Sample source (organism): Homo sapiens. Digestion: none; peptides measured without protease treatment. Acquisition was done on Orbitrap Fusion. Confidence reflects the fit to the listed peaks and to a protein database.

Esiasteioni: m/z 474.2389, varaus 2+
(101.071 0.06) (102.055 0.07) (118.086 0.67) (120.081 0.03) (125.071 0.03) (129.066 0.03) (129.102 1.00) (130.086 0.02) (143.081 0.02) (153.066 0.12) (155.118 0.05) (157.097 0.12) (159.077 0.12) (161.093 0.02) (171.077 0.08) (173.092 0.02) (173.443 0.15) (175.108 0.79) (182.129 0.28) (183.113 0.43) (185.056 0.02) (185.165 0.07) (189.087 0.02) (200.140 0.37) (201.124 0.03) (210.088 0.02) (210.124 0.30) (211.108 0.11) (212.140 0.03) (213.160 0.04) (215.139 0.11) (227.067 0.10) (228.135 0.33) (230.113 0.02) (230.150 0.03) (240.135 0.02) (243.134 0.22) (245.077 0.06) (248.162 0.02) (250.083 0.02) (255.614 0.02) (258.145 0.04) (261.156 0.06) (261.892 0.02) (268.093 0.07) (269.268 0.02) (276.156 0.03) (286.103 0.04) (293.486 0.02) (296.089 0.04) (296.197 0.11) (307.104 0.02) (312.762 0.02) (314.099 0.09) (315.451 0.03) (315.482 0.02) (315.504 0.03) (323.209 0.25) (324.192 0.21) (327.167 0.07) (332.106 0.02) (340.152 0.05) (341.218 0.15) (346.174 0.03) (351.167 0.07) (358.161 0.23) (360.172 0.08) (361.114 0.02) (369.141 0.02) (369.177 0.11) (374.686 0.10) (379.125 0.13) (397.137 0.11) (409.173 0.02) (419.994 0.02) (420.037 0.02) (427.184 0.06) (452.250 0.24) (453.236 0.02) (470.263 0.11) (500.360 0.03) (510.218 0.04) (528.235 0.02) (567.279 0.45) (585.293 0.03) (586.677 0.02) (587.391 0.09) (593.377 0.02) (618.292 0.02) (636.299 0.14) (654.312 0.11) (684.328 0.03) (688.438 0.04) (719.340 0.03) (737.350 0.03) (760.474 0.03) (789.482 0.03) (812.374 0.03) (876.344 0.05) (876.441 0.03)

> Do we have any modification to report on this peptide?
No modification to report.

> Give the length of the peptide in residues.
Residue count: 9.

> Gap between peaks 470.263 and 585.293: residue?
The spacing comes out at 115.030. That corresponds to aspartate (D), residue mass 115.027.

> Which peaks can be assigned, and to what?
y2 (175.108) | y1 (118.086) | b5-18 (567.279) | a2 (200.140) | b2 (228.135) | b2-18 (210.124) | b3-18 (323.209) | b4-18 (452.250) | int IED (358.161) | int IE (243.134) | b3-17 (324.192) | b3 (341.218) | int TG (159.077) | y2-18 (157.097) | b6-18 (654.312) | b2-17 (211.108) | int IE-28 (215.139) | b4 (470.263) | int ED-18 (227.067) | int EDS-18 (314.099) | int ST-18 (171.077) | immonium E (102.055) | int VI-28 (185.165) | int ED (245.077) | a1 (101.071) | int IED-18 (340.152) | int VI (213.160) | y3-18 (258.145) | b5 (585.293) | b8-18 (812.374) | y3 (276.156) | int ST-28 (161.093) | int ST (189.087) | int EDS (332.106) | b4-17 (453.236)

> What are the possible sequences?
1) QVIEDSTGV | 0.99

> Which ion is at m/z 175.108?
The signal at m/z 175.108 is annotated y2: the last 2 residues (GV), charge 1+.